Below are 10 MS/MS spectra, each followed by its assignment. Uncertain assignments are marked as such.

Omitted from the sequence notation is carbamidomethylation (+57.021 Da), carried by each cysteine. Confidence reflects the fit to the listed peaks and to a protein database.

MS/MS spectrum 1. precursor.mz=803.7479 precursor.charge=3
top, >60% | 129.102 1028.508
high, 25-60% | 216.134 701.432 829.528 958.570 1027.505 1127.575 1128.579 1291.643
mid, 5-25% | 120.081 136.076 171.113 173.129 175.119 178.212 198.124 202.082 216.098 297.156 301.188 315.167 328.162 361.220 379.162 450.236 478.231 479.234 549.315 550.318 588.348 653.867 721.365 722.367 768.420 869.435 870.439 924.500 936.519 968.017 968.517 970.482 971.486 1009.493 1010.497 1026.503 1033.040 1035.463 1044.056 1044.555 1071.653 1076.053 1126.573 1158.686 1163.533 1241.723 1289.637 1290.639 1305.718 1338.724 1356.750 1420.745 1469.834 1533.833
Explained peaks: y1 = 175.12, internal SNL-H2O = 297.16, internal SNL = 315.17, y3 = 361.22, y5 = 588.35, y6 = 701.43, y7 = 829.53, y16++ = 924.50, y8 = 958.57, y17++ = 968.02, y17++ isotope = 968.52, b9-H2O = 970.48, b9-H2O isotope = 971.49, y19-CH4SO++ = 1044.06, y19-CH4SO++ isotope = 1044.56, y9 = 1071.65, y19++ = 1076.05, y10 = 1158.69, y11-CH4SO = 1241.72, y11 = 1305.72, y12-CH4SO = 1356.75, y12 = 1420.75, y13-CH4SO = 1469.83, y13 = 1533.83
Candidate sequences: {"[Acetyl]-SKSESSNLLDM[Oxidation]SIEKLNLSVR selected as M+1": "almost certain, 98%"}
Chemical formula: C100H174N28O38S | Calculated monoisotopic mass: 2407.2265 Da | Precursor neutral mass: 2408.222 Da (M+1 peak) | Stretches of unproven order: S1-K2, S3-E4, S6-L8, N17-L18, S19-V20

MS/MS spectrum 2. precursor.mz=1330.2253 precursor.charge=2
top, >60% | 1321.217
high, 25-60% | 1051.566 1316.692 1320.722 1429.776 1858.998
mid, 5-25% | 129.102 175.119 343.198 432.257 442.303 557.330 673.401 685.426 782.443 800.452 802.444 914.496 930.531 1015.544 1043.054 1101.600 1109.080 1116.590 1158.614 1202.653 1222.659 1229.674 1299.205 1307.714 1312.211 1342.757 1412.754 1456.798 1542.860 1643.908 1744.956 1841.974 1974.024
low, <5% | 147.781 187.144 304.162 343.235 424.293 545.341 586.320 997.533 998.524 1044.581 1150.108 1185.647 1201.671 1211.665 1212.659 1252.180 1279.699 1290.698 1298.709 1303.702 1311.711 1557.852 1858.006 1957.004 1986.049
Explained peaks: none
Candidate sequences: no peptide assigned
Precursor neutral mass: 2658.436 Da

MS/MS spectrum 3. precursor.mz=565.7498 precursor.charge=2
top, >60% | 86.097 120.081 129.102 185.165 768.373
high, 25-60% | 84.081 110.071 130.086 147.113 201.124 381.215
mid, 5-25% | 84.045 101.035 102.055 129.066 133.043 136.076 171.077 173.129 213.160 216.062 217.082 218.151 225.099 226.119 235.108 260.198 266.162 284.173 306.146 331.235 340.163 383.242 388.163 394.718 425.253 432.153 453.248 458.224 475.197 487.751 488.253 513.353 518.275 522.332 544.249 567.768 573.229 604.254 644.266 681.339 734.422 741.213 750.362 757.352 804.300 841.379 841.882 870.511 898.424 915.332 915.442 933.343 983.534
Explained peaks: imm K-NH3 = 84.08, imm H = 110.07, imm F = 120.08, y1-H2O = 129.10, y1-NH3 = 130.09, imm Y = 136.08, y1 = 147.11, y3 = 381.22, internal SYH = 388.16, y7++ = 458.22, internal SYHS = 475.20, y4 = 518.28, y5 = 681.34, y6-H2O = 750.36, y6 = 768.37, y7 = 915.44
Candidate sequences: {"[Acetyl]-GDFSYHSFK selected as M+1": "almost certain, 99%"}
Chemical formula: C53H68N12O16 | Calculated monoisotopic mass: 1128.4876 Da | Precursor neutral mass: 1129.485 Da (M+1 peak) | Stretches of unproven order: G1-D2, S7-F8

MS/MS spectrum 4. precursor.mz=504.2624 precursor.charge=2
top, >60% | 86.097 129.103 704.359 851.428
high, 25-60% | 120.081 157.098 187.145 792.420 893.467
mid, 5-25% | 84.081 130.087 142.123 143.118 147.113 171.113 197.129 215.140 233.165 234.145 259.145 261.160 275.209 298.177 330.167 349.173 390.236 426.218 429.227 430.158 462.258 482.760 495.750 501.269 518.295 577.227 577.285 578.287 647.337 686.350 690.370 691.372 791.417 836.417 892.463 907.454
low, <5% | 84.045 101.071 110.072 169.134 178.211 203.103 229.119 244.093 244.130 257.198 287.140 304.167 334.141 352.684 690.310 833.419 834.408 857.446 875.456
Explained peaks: imm E-H2O = 84.05, imm K-NH3 = 84.08, imm L/I = 86.10, imm Q = 101.07, imm F = 120.08, y1-H2O = 129.10, y1-NH3 = 130.09, y1 = 147.11, internal QD = 244.09, internal DK = 244.13, y2-H2O = 257.20, y2 = 275.21, internal FGE = 334.14, y6++ = 352.68, y3 = 390.24, y7++ = 426.22, internal GEQD = 430.16, y4-NH3 = 501.27, y4 = 518.30, y5 = 647.34, y6-H2O = 686.35, y6 = 704.36, y7-H2O = 833.42, y7-NH3 = 834.41, y7 = 851.43
Candidate sequences: {"[Acetyl]-LFGEQDKK selected as M+1": "highly likely, 90%"}
Chemical formula: C45H71N11O15 | Calculated monoisotopic mass: 1005.5131 Da | Precursor neutral mass: 1006.510 Da (M+1 peak) | Stretches of unproven order: none

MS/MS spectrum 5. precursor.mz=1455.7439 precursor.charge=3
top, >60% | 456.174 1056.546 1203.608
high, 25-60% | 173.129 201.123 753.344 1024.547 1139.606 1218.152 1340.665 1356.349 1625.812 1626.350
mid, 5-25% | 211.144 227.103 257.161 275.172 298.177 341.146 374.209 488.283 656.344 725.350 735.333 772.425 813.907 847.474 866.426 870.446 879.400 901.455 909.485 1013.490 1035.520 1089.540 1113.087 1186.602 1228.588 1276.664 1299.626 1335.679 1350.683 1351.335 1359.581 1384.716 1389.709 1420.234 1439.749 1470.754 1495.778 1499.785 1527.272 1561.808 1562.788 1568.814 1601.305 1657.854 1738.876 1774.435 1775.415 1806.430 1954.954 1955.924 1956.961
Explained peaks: none
Candidate sequences: no confident match
Precursor neutral mass: 4364.210 Da

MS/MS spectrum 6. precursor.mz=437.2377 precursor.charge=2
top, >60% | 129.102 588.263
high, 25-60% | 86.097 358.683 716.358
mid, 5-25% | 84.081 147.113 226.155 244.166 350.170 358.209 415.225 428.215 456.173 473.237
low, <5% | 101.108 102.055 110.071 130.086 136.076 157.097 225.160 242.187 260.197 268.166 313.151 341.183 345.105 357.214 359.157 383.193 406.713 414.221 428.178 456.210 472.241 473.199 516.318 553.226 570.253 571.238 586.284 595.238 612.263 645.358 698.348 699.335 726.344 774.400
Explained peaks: imm K-NH3 = 84.08, imm L/I = 86.10, imm K = 101.11, y1-H2O = 129.10, y1-NH3 = 130.09, y1 = 147.11, y2-H2O = 226.16, y2 = 244.17, y3-NH3 = 341.18, internal DDN = 345.11, y6-NH3++ = 350.17, y3 = 358.21, y6++ = 358.68, internal KDD = 359.16, y4-NH3 = 456.21, internal KDDN = 473.20, y4 = 473.24, y5-H2O = 570.25, y5-NH3 = 571.24, y5 = 588.26, y6-H2O = 698.35, y6-NH3 = 699.34, y6 = 716.36
Candidate sequences: {"[Acetyl]-IKDDNPK selected as M+2": "highly likely, 90%"}
Chemical formula: C37H62N10O14 | Calculated monoisotopic mass: 870.4447 Da | Precursor neutral mass: 872.461 Da (M+2 peak) | Stretches of unproven order: none

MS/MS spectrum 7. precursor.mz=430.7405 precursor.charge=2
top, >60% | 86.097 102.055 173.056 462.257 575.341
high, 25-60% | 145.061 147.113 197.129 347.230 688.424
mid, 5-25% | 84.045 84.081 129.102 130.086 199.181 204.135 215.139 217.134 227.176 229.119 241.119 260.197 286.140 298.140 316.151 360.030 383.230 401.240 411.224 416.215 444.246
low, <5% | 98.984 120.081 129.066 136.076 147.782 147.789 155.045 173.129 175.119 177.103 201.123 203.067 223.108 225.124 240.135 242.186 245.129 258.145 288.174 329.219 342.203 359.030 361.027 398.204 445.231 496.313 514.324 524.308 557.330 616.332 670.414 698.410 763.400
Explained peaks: imm E-H2O = 84.05, imm K-NH3 = 84.08, imm L/I = 86.10, imm E = 102.06, y1-H2O = 129.10, y1-NH3 = 130.09, y1 = 147.11, internal SI-CO = 173.13, internal IL-CO = 199.18, internal SI = 201.12, internal DS = 203.07, internal IL = 227.18, internal LD = 229.12, y2-H2O = 242.19, y2 = 260.20, y5++ = 288.17, internal LDS-H2O = 298.14, internal LDS = 316.15, y3-H2O = 329.22, internal ILD = 342.20, y3 = 347.23, y4-H2O = 444.25, y4-NH3 = 445.23, y4 = 462.26, y5-H2O = 557.33, y5 = 575.34, y6-H2O = 670.41, y6 = 688.42
Candidate sequences: {"[Acetyl]-EILDSIK selected as M+1": "highly likely, 90%"}
Chemical formula: C38H66N8O14 | Calculated monoisotopic mass: 858.4698 Da | Precursor neutral mass: 859.466 Da (M+1 peak) | Stretches of unproven order: none

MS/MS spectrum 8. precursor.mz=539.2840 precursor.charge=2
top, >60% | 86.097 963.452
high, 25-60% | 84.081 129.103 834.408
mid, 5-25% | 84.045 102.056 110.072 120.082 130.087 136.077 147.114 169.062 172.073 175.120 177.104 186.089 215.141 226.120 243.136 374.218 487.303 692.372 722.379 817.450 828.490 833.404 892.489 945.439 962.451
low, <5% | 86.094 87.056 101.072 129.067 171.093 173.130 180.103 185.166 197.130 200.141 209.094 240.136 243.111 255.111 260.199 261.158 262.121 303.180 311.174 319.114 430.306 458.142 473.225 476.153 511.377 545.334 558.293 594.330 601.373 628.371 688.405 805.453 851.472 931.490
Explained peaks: imm Q-NH3 = 84.05, imm K-NH3 = 84.08, imm L/I = 86.10, imm Q = 101.07, y1-H2O = 129.10, y1-NH3 = 130.09, y1 = 147.11, b2-NH3 = 169.06, b2 = 186.09, b3-H2O = 255.11, y2 = 260.20, y4 = 430.31, y5 = 545.33, y6-CH4SO = 628.37, y6 = 692.37, y7 = 805.45, y8-CH4SO = 828.49, y8 = 892.49
Candidate sequences: {"GQSIM[Oxidation]N[Deamidated]GIIK": "almost certain, 99%"}
Chemical formula: C45H80N12O16S | Calculated monoisotopic mass: 1076.5536 Da | Precursor neutral mass: 1076.553 Da | Stretches of unproven order: G1-Q2, G7-I8

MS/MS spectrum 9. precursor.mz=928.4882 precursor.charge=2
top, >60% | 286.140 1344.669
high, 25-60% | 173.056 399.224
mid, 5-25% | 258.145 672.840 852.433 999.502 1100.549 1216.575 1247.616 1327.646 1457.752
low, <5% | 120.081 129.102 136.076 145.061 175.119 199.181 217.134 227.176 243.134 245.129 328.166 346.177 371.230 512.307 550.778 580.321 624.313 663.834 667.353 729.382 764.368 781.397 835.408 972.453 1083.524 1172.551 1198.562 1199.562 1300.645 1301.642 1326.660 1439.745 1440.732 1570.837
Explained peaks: imm F = 120.08, y1-H2O = 129.10, imm Y = 136.08, internal II-CO = 199.18, internal PF-CO = 217.13, internal II = 227.18, internal PF = 245.13, internal PFT-H2O = 328.17, internal PFT = 346.18, y9++ = 550.78, y4 = 580.32, y10++ = 624.31, y11-H2O++ = 663.83, y5 = 667.35, y11++ = 672.84, y12++ = 729.38, y6-NH3 = 764.37, y6 = 781.40, y7-NH3 = 835.41, y7 = 852.43, y8 = 999.50, y9-NH3 = 1083.52, y9 = 1100.55, y10 = 1247.62, y11-H2O = 1326.66, y11-NH3 = 1327.65, y11 = 1344.67, y12-H2O = 1439.75, y12-NH3 = 1440.73, y12 = 1457.75, y13 = 1570.84
Candidate sequences: {"[Acetyl]-EIILPFTFANSYNRK selected as M+1": "highly likely, 90%"}
Chemical formula: C87H131N21O24 | Calculated monoisotopic mass: 1853.9676 Da | Precursor neutral mass: 1854.962 Da (M+1 peak) | Stretches of unproven order: E1-I2, Y12-K15

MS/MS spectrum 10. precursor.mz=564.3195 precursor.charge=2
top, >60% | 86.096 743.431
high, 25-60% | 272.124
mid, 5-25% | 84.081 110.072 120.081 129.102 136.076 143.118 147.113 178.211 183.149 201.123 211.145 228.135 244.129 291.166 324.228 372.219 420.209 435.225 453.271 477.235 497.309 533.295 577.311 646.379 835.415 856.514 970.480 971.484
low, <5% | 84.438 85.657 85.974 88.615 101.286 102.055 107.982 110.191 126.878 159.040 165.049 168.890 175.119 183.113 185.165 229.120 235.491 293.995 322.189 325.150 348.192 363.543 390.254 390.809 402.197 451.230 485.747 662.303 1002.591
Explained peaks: imm K-NH3 = 84.08, imm L/I = 86.10, imm E = 102.06, y1-H2O = 129.10, y1 = 147.11, internal LP-CO = 183.15, internal LP = 211.15, y3 = 291.17, internal ILP = 324.23, y7++ = 372.22, y4-H2O = 402.20, y4 = 420.21, internal PIIE = 453.27, y5 = 533.30, y6 = 646.38, y7 = 743.43, y8 = 856.51
Candidate sequences: {"[Acetyl]-DILPIIEGSK selected as M+1": "highly likely, 90%"}
Chemical formula: C51H87N11O17 | Calculated monoisotopic mass: 1125.6281 Da | Precursor neutral mass: 1126.624 Da (M+1 peak) | Stretches of unproven order: D1-I2, G8-S9

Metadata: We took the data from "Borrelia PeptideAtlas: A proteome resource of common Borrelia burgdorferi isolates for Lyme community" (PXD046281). Organism: Borreliella burgdorferi. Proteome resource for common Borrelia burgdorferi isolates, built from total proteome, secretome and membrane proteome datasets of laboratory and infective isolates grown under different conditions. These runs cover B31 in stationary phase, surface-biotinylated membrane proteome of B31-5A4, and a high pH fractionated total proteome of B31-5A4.